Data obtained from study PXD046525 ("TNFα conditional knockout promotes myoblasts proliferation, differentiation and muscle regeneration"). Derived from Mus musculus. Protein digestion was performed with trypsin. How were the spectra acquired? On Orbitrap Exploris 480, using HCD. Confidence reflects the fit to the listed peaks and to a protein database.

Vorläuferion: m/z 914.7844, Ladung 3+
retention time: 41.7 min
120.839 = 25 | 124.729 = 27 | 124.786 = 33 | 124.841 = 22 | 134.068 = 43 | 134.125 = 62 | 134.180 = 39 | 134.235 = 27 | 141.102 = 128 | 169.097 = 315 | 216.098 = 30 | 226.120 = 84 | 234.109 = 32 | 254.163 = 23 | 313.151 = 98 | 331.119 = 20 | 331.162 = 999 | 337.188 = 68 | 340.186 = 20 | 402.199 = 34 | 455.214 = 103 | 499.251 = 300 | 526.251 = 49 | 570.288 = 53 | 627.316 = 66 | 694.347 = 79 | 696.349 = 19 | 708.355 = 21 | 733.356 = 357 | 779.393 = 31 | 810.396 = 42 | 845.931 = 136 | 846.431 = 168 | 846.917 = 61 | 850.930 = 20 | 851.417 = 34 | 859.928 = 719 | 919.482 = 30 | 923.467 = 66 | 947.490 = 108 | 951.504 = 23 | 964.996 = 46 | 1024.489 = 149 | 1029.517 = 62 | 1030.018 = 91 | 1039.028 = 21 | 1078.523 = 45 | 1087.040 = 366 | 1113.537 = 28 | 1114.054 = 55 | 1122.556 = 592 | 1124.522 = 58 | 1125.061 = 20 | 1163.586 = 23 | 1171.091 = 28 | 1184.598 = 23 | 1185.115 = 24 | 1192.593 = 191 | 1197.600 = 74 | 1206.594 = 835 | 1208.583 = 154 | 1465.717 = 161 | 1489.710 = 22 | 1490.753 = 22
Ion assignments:
- y3 +AGS, 234.109
- y4 +P, 331.162
- y5 +A, 402.199
- y6 +P, 499.251
- y7 +A, 570.288
- y11, 1024.489
- y16, 1489.710
- b2 +RP, 254.163
- b9, 923.467
- b12++ +SSR, 627.316
- b14 +PD, 1465.717
- b14++, 733.356
- b16++ +PG, 810.396
- b17++ +V, 859.928
- b19++ +PL, 964.996
- b20++ +E, 1029.517
- b21++ +D, 1087.040
- b22++ +A, 1122.556
- b24++ +PA, 1206.594
- y3-H2O, 216.098
- y4-H2O, 313.151
- b7-NH3, 694.347
- b17-H2O++, 850.930
- b17-NH3++, 851.417
- b21-NH3++, 1078.523
- b22-H2O++, 1113.537
- b24-H2O++, 1197.600
- AP-CO internal, 141.102
- AP internal, 169.097
- PAG internal, 226.120
- APAP internal, 337.188
- PLE internal, 340.186
- PLED internal, 455.214
- PLEDA internal, 526.251
- b20++ isotope, 1030.018
Peptide: RPTAPSTPDSSRPDPGVPLEDAPAPAGS
ID confidence: 0.90
Monoisotopic mass: 2741.3257 Da
Matched intensity: 80%
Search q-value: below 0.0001
Protein match: Membralin (Tmem259, Q8CIV2)
Position in protein: 547-574
Observed mass: 2741.331 Da